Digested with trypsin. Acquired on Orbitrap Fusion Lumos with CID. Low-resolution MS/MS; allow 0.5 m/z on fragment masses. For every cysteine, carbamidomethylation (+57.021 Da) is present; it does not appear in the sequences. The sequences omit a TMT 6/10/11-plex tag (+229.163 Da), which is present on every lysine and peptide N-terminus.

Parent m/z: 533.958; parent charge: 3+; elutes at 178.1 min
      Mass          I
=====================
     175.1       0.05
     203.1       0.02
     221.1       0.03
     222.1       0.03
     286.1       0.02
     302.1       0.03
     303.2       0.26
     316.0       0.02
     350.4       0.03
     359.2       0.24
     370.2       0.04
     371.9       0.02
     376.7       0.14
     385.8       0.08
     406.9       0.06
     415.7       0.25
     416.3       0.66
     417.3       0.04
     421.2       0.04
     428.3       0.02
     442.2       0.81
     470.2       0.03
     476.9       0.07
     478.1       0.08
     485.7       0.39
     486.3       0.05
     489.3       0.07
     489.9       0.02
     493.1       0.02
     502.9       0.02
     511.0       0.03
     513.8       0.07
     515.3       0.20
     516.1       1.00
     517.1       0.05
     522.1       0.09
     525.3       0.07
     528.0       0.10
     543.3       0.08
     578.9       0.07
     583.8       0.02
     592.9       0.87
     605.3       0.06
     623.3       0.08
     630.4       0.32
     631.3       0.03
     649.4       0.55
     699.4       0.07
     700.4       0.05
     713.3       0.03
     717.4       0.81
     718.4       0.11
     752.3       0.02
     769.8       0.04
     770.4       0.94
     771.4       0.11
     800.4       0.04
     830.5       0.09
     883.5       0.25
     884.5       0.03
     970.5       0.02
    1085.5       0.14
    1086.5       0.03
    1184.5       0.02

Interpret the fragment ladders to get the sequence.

Precursor m/z 533.958, charge 3+, neutral mass 1598.852 Da.

y series, C-terminal residue first, counted from water plus a proton (19.018):
y1 175.1: +156.1 = R
y2 303.2: +128.1 = Q
y3 416.3: +113.1 = L/I
y4 515.3: +99.0 = V
y5 630.4: +115.1 = D
y6 717.4: +87.0 = S
y7 830.5: +113.1 = L/I
Remaining mass between the last y ion and MH+: 769.4 = a stretch of undetermined residues

b-ion ladder, read starting at the N-terminus, from a single proton (1.007):
b? 623.3: +622.3 = a stretch of undetermined residues
b? 770.4: +147.1 = F
b? 883.5: +113.1 = L/I
b? 970.5: +87.0 = S
b? 1085.5: +115.0 = D
b? 1184.5: +99.0 = V
The whole peptide (MH+ - H2O) lies 397.3 above the last b ion, matching a stretch of undetermined residues

That gives <622.3>FLSDVLQR; these steps do not settle the rest. L stands for leucine or isoleucine, which have the same mass.

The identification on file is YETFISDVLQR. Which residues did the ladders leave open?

The gap of 622.3 is [TMT6plex]-YET, calculated 622.317.
The whole peptide comes to 1598.851 Da, against 1598.852 measured.

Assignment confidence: near certain
Identified fragments: 175.1 is y1, 303.2 is y2, 416.3 is y3, 515.3 is y4, 630.4 is y5, 717.4 is y6, 359.2 is y6(2+), 830.5 is y7, 415.7 is y7(2+), 489.3 is y8(2+), 623.3 is b3, 770.4 is b4, 385.8 is b4(2+), 883.5 is b5, 442.2 is b5(2+), 970.5 is b6, 485.7 is b6(2+), 1085.5 is b7, 543.3 is b7(2+), 1184.5 is b8, 592.9 is b8(2+), 649.4 is b9(2+), 713.3 is b10(2+), 286.1 is y2-17, 699.4 is y6-18, 605.3 is b3-18, 752.3 is b4-18, 476.9 is b6-18(2+), 583.8 is b8-18(2+), 528.0 is prec-18(3+), 417.3 is y3 iso1, 631.3 is y5 iso1, 718.4 is y6 iso1, 771.4 is b4 iso1, 884.5 is b5 iso1, 1086.5 is b7 iso1